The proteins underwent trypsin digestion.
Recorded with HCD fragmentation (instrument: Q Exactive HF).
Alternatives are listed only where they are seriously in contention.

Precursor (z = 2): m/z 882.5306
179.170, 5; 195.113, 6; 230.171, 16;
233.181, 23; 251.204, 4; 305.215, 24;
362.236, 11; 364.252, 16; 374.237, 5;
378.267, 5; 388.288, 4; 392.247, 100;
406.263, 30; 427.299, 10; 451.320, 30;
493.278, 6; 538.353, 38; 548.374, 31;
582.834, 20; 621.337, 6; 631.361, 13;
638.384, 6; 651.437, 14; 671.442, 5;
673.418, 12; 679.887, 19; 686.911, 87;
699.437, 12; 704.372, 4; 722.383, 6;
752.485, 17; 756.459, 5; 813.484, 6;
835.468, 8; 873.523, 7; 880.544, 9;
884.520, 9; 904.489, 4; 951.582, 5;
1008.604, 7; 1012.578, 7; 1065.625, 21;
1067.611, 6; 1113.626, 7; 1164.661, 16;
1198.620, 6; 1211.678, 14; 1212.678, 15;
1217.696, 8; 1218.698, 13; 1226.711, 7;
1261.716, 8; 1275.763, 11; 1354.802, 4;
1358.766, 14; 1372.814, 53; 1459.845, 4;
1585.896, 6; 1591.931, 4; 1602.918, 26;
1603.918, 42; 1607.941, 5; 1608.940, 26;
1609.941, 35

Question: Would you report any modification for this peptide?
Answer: Yes; a TMTpro tag on the N-terminus and a TMTpro tag on K12.

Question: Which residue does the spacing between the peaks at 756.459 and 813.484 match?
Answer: The interval measures 57.025 and matches glycine (G), residue mass 57.021.

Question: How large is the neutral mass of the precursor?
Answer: A neutral mass of 1763.047 Da follows from (m/z − 1.00728) × 2.

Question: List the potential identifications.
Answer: (+304.21)-SPPLGGAQTISK(+304.21)
Estimated probability: 0.99
Next best: nothing close

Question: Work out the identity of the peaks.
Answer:
392.247 → b1+
686.911 → y11++
1372.814 → y11+
538.353 → y2+
451.320 → y1+
305.215 → tag ion
1065.625 → y8+
752.485 → y4+
364.252 → a1+
651.437 → y3+
699.437 → b4+
1275.763 → y10+
884.520 → b7+
880.544 → y5+
1012.578 → b8+
1113.626 → b9+
1008.604 → y7+
1226.711 → b10+
873.523 → precursor-H2O++
638.384 → y10++
195.113 → PP internal
493.278 → PPLGGA internal
813.484 → b6+
756.459 → b5+
951.582 → y6+
671.442 → a4+
1354.802 → y11-H2O+

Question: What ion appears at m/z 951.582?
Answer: Ion: y6+. m/z: 951.582. Corresponds to the last 6 residues (AQTISK), charge 1+.

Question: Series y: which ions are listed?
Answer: y1, y2, y3, y4, y5, y6, y7, y8, y10 and y11.